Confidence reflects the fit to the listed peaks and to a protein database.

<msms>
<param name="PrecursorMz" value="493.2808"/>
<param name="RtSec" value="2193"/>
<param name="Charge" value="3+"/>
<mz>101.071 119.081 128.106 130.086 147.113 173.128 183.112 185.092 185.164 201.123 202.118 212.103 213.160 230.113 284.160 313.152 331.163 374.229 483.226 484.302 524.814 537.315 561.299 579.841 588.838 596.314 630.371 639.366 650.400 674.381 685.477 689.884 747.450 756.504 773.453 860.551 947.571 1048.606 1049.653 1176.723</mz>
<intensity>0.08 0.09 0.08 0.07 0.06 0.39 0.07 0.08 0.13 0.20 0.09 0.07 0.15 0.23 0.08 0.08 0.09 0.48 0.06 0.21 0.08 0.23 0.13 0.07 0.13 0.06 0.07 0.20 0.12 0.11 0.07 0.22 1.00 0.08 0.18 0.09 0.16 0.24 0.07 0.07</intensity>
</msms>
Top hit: VTTQTSLPLFRSK [secure, 99%]
Mods: none | Elemental formula: C66H112N18O20 | Calculated monoisotopic mass: 1476.8300 Da | Precursor mass error: -6.4 ppm | Matched intensity: 75% | Bond coverage: 10 of 12 | From protein: Sorting nexin-1 (SNX1, Q13596) | Position in protein: 167-179 | Residues whose order the peaks leave open: F10-S12
Peak assignments: 747.450 = y6 | 374.229 = y6++ | 173.128 = a2 | 1048.606 = y9 | 537.315 = y4 | 230.113 = int. TQ | 689.884 = y12++ | 201.123 = b2 | 639.366 = y11++ | 947.571 = y8 | 588.838 = y10++ | 650.400 = y5 | 202.118 = int. TQ-CO | 860.551 = y7 | 331.163 = int. TTQ | 524.814 = y9++ | 313.152 = int. TTQ-H2O | 284.160 = b3-H2O | 101.071 = imm. Q | 130.086 = y1-NH3 | 630.371 = y11-H2O++ | 183.112 = b2-H2O | 579.841 = y10-H2O++ | 212.103 = int. TQ-H2O | 147.113 = y1

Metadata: Sample: Homo sapiens. The protease used was trypsin. Precursor fragmentation: HCD.